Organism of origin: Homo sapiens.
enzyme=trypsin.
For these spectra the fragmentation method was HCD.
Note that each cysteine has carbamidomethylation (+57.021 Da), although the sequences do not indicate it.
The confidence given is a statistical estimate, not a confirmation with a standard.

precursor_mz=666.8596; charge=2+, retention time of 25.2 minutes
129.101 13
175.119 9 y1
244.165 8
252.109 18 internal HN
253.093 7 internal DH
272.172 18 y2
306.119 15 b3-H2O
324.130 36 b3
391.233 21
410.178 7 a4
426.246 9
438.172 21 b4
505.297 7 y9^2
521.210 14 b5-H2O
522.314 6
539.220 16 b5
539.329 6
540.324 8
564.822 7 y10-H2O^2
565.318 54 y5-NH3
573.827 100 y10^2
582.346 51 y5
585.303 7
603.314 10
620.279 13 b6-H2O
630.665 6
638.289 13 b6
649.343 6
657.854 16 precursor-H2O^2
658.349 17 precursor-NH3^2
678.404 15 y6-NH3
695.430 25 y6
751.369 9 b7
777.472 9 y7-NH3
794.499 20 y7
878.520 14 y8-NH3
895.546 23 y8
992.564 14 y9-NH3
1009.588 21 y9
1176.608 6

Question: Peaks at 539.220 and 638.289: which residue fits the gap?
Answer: The spacing of 99.069 matches valine (V), whose residue mass is 99.068.

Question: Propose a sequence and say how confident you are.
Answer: ADHNTVLPGRPR - 0.99

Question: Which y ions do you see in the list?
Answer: y1, y2, y5, y6, y7, y8, y9 and y10.

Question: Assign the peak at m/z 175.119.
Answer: The ion y1 gives the peak at m/z 175.119; it corresponds to the last residue (R), charge 1+.

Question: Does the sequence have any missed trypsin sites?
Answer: No, none.

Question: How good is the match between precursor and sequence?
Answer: A theoretical m/z of 666.8602 puts the error at -0.9 ppm.